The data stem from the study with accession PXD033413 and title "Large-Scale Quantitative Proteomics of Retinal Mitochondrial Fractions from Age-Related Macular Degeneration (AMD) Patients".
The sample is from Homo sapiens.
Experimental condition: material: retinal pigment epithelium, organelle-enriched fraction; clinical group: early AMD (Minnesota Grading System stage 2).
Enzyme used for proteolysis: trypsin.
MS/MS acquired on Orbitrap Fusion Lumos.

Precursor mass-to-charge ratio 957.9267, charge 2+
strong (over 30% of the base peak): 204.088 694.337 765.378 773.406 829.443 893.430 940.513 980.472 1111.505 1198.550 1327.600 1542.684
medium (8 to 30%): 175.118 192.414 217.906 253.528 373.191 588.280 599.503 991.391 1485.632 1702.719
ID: VLC[+57.0215]GGTESMSQAPYC[+57.0215]VR (very strong)
Modified residues: carbamidomethylation on C3 and carbamidomethylation on C15; Formula: C78H127N23O27S3; Monoisotopic mass: 1913.8434 Da; Precursor mass error: -2.4 ppm; Explained intensity: 68%; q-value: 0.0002; From protein: 3-ketoacyl-CoA thiolase, mitochondrial (ACAA2, P42765); Location: 114-130; Organism: Homo sapiens; Measured neutral mass: 1913.839 Da; Specificity: one end was not made by the enzyme
Fragment matches:
| m/z | ion |
|---|---|
| 175.118 | y(1) |
| 373.191 | b(3) |
| 588.280 | b(6) |
| 694.337 | y(5) |
| 765.378 | y(6) |
| 893.430 | y(7) |
| 980.472 | y(8) |
| 1111.505 | y(9) |
| 1198.550 | y(10) |
| 1327.600 | y(11) |
| 1485.632 | y(13) |
| 1542.684 | y(14) |
| 1702.719 | y(15) |